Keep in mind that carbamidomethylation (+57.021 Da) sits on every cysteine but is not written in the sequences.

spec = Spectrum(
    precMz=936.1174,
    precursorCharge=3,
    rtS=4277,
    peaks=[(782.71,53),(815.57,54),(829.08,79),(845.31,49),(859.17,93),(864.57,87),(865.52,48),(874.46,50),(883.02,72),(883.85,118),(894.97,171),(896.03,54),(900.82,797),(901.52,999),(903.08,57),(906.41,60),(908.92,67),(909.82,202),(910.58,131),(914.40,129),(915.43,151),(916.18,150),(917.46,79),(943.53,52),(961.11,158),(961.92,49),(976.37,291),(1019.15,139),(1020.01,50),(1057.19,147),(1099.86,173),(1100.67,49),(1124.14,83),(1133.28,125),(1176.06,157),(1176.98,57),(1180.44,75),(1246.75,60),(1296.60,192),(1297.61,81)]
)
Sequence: none found

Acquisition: Proteins were proteolysed with trypsin. Method used for fragmentation: CID. MS2 resolution: low (0.5 m/z tolerance).